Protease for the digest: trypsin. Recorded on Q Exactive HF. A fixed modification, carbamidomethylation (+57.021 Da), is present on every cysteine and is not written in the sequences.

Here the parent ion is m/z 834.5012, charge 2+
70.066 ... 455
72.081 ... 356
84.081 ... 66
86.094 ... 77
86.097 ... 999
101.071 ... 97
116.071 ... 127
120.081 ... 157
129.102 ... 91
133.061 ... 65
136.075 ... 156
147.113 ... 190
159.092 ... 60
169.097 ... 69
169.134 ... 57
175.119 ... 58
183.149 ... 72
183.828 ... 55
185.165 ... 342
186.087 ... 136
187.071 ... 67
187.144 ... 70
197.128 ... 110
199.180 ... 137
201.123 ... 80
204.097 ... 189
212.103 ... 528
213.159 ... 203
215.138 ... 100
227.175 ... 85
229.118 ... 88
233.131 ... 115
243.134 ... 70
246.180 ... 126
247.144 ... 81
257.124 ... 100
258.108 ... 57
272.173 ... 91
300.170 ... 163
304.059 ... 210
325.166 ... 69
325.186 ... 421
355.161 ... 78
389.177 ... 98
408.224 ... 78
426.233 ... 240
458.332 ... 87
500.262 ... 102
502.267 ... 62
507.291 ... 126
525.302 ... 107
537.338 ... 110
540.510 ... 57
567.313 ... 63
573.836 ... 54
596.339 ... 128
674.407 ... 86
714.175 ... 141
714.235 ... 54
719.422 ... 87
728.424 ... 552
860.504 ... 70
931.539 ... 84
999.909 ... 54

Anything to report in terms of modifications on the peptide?
None.

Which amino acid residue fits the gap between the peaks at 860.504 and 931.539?
gap=71.035; residue=alanine (A); residue mass=71.037

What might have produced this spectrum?
LVPNLTVASVTDLVVK - 0.99

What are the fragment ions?
imm L/I (86.097), y(14)^2+ (728.424), internal-PN (212.103), imm P (70.066), internal-PNL (325.186), imm V (72.081), a(2) (185.165), internal-PNLT (426.233), b(2) (213.159), y(1) (147.113), internal-PNLTVA (596.339), y(2) (246.180), y(10)-NH3^2+ (507.291), internal-VP (197.128), b(5) (537.338), internal-PNLTV (525.302), internal-LT (215.138), y(1)-H2O (129.102), internal-DL (229.118), y(4) (458.332), y(14)-H2O^2+ (719.422), y(6) (674.407), y(9) (931.539), internal-TV (201.123), y(8) (860.504), internal-LT-CO (187.144), imm K-NH3 (84.081), internal-VP-CO (169.134)

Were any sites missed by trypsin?
It has none.

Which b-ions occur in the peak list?
b2 and b5.